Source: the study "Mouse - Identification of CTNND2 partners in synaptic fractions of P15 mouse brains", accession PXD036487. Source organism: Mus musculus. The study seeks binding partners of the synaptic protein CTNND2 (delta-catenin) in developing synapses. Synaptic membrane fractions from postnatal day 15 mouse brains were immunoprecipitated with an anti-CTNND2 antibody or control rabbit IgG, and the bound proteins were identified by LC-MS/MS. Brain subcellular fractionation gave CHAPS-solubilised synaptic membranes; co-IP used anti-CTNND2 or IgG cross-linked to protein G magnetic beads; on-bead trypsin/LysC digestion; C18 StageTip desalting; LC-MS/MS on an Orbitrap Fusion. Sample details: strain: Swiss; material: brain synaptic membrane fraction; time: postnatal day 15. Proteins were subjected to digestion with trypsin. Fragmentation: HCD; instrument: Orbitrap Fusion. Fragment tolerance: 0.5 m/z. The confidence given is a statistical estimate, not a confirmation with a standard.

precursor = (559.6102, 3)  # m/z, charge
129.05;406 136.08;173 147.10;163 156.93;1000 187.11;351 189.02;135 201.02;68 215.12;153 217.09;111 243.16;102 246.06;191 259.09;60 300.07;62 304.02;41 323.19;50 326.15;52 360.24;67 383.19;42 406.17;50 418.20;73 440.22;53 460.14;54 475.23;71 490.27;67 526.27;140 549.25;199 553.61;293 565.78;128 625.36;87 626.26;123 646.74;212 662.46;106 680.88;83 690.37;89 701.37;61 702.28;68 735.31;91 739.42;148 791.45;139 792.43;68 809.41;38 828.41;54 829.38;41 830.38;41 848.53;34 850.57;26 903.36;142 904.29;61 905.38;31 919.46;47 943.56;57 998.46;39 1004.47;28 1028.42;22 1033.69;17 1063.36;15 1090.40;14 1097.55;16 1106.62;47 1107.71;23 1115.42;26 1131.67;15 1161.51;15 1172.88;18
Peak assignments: y_1 +K 147.10, y_2 +V 246.06, y_5 +ACE 549.25, y_6 +L 662.46, y_7 +E 791.45, y_8 +K 919.46, y_11++ +TDN 625.36, y_1-H2O 129.05, y_10-H2O++ 565.78, y_12-H2O++ 680.88, b_6-H2O 626.26, b_9-NH3 998.46, precursor-H2O+++ 553.61, y_7 isotope 792.43
Match: QGLETDNKELACEVK, probability 99%
Modified residues: none; Elemental formula: C69H117N19O27S; Matched intensity: 32%; Bonds covered: 7 of 14; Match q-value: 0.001; Measured neutral mass: 1675.809 Da; Residues whose order the peaks leave open: Q1-E4, T5-N7, A11-E13